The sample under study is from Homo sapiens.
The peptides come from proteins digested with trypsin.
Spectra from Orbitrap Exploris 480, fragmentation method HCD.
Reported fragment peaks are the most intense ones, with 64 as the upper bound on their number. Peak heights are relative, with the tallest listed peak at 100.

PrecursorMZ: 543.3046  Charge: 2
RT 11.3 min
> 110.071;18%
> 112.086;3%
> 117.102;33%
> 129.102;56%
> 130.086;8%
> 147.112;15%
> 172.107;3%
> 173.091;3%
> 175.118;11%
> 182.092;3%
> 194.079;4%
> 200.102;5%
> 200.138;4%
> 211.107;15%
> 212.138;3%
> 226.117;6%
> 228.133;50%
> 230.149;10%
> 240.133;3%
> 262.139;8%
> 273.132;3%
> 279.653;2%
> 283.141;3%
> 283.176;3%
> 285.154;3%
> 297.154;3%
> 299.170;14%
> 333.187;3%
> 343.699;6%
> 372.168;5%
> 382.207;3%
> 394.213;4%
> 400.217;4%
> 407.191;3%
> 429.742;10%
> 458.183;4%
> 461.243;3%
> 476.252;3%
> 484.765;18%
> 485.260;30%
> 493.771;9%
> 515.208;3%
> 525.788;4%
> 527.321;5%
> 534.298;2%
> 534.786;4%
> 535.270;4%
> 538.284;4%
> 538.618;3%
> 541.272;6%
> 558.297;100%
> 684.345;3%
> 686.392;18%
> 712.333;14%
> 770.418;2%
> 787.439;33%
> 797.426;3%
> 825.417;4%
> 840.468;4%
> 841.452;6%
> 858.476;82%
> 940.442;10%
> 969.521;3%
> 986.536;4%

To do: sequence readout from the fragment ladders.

The precursor's neutral mass is 1084.595 Da, given m/z 543.3046 and charge 2+.

Reading from the C-terminal end, the y series starts at water plus a proton (19.018):
y1 175.118: +156.100 = R
y3 333.187: +158.069 = a gap consistent with A + S, or G + T
y4 461.243: +128.056 = Q
y5 558.297: +97.054 = P
y6 686.392: +128.095 = K
y7 787.439: +101.047 = T
y8 858.476: +71.037 = A
y9 986.536: +128.060 = Q
From the end of the y ladder to the whole peptide (MH+): 99.07 = V

Beginning at a proton (1.007), read the b ions from the N-terminus:
b2 228.133: +227.126 = a gap consistent with A + R, or L/I + N, or Q + V
b3 299.170: +71.037 = A
b4 400.217: +101.047 = T

These steps get as far as VQATKPQ[gap 158.069]R, leaving the gaps open.

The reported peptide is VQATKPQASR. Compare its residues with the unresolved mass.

AS weighs 158.069, for the gap of 158.069.
Total: 1084.599 Da calculated, 1084.595 Da from the precursor.

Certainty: 0.99
What each peak is:
m/z 112.086: imm R-NH3
m/z 172.107: internal-QA-CO
m/z 173.091: internal-AT
m/z 175.118: y1
m/z 200.102: internal-QA
m/z 200.138: a2
m/z 211.107: b2-NH3
m/z 212.138: internal-TK-H2O
m/z 226.117: internal-PQ
m/z 228.133: b2
m/z 230.149: internal-TK
m/z 279.653: y5++
m/z 297.154: internal-PQA
m/z 299.170: b3
m/z 333.187: y3
m/z 343.699: y6++
m/z 382.207: b4-H2O
m/z 400.217: b4
m/z 429.742: y8++
m/z 461.243: y4
m/z 484.765: y9-H2O++
m/z 485.260: y9-NH3++
m/z 493.771: y9++
m/z 534.298: prec-H2O++
m/z 534.786: prec-NH3++
m/z 541.272: y5-NH3
m/z 558.297: y5
m/z 686.392: y6
m/z 770.418: y7-NH3
m/z 787.439: y7
m/z 840.468: y8-H2O
m/z 841.452: y8-NH3
m/z 858.476: y8
m/z 986.536: y9